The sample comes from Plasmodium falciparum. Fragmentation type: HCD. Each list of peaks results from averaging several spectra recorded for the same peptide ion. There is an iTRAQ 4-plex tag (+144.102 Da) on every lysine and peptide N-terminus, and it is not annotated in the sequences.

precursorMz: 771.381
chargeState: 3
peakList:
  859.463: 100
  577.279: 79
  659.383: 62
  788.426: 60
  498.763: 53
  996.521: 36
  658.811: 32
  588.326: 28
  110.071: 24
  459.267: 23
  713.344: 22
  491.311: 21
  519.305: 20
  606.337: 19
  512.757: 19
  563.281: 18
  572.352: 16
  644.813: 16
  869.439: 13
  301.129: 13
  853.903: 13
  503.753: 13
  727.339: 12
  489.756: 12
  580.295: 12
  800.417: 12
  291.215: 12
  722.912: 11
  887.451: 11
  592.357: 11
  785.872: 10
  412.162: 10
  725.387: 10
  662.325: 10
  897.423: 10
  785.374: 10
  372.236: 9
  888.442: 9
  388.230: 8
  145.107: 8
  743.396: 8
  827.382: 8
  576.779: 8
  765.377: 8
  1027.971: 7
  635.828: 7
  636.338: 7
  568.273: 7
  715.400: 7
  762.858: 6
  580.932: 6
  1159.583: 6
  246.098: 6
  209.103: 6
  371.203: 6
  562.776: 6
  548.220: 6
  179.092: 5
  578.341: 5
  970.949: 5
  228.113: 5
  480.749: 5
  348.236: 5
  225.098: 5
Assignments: 388.230 y3 +NVR; 459.267 y4 +A; 572.352 y5 +I; 659.383 y6 +S; 788.426 y7 +E; 859.463 y8 +A; 996.521 y9 +H; 498.763 y9(2+); 1159.583 y10 +Y; 580.295 y10(2+); 644.813 y11(2+) +E; 713.344 y12(2+) +H; 785.374 y14(2+) +GS; 853.903 y15(2+) +H; 897.423 y16(2+) +S; 970.949 y17(2+) +F; 1027.971 y18(2+) +N; 372.236 b2 +LN; 519.305 b3 +F; 606.337 b4 +S; 743.396 b5 +H; 800.417 b6 +G; 887.451 b7 +S; 512.757 b8(2+) +H; 577.279 b9(2+) +E; 658.811 b10(2+) +Y; 727.339 b11(2+) +H; 762.858 b12(2+) +A; 827.382 b13(2+) +E; 371.203 y3-NH3; 489.756 y9-H2O(2+); 588.326 b4-H2O; 725.387 b5-H2O; 869.439 b7-H2O; 503.753 b8-H2O(2+); 568.273 b9-H2O(2+); 491.311 a3; 578.341 a4; 715.400 a5; 765.377 p-H2O(3+); 209.103 int. HA; 225.098 int. SH; 301.129 int. YH; 110.071 imm H; 145.107 intact tag; 785.872 y14(2+) isotope; 888.442 b7 isotope
Proposed sequence: LNFSHGSHEYHAESIANVR
Est. probability: 0.99
Formula: C98[13C]3H150N31[15N]O31
Cleavages seen: 16 of 18